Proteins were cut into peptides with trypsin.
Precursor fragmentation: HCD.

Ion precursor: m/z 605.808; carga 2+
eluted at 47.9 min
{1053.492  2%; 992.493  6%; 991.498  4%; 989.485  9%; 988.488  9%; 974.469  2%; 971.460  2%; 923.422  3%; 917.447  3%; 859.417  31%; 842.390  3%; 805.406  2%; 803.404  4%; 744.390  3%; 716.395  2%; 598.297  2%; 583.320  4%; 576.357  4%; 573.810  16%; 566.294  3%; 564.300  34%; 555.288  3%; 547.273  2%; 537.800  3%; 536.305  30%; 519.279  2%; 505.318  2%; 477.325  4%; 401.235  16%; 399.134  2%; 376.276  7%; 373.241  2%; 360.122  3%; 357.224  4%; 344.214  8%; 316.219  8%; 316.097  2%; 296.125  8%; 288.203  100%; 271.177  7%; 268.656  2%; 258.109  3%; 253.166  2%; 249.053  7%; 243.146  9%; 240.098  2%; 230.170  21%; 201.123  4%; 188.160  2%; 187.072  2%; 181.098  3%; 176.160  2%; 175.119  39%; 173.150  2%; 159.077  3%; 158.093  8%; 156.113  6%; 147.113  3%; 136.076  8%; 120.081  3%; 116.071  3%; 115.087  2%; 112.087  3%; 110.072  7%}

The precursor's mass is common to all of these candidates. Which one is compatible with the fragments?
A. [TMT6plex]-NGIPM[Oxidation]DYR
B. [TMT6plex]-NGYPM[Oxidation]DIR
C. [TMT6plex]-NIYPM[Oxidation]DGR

B - [TMT6plex]-NGYPM[Oxidation]DIR.

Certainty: confident
Interpreted peaks: immonium R-NH3 at 112.087; immonium Y at 136.076; y1-NH3 at 158.093; y1 at 175.119; tag ion at 230.170; y2-NH3 at 271.177; y2 at 288.203; a1 at 316.219; b1 at 344.214; PM[Oxidation]D internal at 360.122; a2 at 373.241; b2 at 401.235; a3 at 536.305; b3-NH3 at 547.273; b3 at 564.300; parent-CH4SO²⁺ at 573.810; y5-CH4SO at 583.320; b5-CH4SO at 744.390; y7-CH4SO at 803.404; b6-CH4SO at 859.417; b6 at 923.422